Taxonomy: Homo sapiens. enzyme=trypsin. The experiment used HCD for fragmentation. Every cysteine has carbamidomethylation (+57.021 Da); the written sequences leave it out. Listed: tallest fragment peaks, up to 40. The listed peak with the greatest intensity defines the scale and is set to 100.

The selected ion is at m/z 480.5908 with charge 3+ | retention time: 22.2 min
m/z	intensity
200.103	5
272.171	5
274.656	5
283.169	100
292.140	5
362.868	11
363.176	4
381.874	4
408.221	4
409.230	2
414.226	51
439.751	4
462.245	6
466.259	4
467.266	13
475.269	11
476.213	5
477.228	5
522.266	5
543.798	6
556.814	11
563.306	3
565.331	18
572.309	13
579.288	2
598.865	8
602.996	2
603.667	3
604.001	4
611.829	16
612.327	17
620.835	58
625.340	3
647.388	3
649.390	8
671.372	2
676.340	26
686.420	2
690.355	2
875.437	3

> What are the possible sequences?
(carb)-GVPGHAVVDHRPR
P(correct): 99%
Competing matches: n/a

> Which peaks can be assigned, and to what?
| m/z | ion |
|---|---|
| 200.103 | b2 |
| 272.171 | y2 |
| 274.656 | y4-NH3^2 |
| 283.169 | y4^2 |
| 292.140 | int. PGH |
| 363.176 | int. PGHA |
| 381.874 | y10^3 |
| 414.226 | y11^3 |
| 439.751 | y7^2 |
| 462.245 | int. PGHAV |
| 475.269 | y8^2 |
| 543.798 | y9^2 |
| 563.306 | y10-H2O^2 |
| 565.331 | y4 |
| 572.309 | y10^2 |
| 611.829 | y11-H2O^2 |
| 612.327 | y11-NH3^2 |
| 620.835 | y11^2 |
| 875.437 | b9 |